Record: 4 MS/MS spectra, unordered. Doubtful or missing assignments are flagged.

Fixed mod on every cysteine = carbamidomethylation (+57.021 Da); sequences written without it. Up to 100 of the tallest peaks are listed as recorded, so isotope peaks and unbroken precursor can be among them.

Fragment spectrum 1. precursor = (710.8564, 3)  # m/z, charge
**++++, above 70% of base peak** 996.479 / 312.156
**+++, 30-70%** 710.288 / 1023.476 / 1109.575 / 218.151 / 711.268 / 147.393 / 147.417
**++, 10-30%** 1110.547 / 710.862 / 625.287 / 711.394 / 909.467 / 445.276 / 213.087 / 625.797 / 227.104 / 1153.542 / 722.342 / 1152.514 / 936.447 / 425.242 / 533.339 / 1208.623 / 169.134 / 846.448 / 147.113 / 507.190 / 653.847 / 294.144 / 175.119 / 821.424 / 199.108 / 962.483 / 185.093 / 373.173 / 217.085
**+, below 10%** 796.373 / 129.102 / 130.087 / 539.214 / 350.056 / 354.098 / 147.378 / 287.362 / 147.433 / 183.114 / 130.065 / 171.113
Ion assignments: no assignments
Matches: no confident match
Observed mass: 2129.547 Da

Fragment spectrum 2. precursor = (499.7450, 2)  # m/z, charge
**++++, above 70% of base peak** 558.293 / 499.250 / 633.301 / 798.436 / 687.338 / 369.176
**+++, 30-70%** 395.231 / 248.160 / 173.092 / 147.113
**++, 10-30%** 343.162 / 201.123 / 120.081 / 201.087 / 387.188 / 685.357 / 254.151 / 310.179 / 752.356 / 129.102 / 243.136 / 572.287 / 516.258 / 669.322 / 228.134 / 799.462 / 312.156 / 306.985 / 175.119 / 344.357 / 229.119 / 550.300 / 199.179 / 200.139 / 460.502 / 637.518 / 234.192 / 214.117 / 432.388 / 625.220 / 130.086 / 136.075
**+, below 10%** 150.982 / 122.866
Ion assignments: no assignments
Matches: no peptide assigned
Observed mass: 997.475 Da

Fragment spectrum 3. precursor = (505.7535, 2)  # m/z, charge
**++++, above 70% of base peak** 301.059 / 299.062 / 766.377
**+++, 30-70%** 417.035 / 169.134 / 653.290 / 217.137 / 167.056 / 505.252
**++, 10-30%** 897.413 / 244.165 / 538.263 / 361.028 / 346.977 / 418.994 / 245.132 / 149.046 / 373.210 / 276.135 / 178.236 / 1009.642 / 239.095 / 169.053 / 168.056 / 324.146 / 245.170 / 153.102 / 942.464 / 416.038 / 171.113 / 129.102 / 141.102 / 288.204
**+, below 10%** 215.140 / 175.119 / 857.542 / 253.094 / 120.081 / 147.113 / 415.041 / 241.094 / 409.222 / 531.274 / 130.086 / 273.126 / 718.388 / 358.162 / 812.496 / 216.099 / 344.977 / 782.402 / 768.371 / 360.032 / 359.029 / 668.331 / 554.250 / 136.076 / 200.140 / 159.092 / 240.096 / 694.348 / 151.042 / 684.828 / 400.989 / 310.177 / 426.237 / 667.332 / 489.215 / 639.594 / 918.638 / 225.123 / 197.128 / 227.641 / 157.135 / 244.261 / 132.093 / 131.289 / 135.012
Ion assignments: Y immonium at 136.08; y1 at 175.12; a2 at 217.14; b2 at 245.13; internal-IDE at 358.16; y3 at 409.22; y4 at 538.26; y5 at 653.29; y6 at 766.38; y7 at 897.41
Matches:
- LMIDEYAR, highly likely, 95%
Mods: none
Mass error: +2.2 ppm
Bond coverage: 6 of 7
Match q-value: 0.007
Protein: Protein doublesex-like (LOC113508204, A0A7E5X2S4)
Species: Trichoplusia ni
Observed mass: 1009.492 Da

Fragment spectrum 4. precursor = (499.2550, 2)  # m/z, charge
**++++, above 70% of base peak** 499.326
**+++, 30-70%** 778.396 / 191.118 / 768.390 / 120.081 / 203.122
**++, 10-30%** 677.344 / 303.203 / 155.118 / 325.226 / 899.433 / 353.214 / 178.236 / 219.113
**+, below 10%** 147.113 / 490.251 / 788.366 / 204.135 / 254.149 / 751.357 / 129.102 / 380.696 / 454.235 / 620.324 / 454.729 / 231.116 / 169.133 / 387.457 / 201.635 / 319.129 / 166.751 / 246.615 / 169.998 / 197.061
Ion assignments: no assignments
Matches: unknown
Observed mass: 996.495 Da

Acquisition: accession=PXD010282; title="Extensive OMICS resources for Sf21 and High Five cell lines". The study covers Spodoptera frugiperda and Trichoplusia ni. Protein cleavage by trypsin. The software merged each recognised isotope cluster into one peak at charge 1.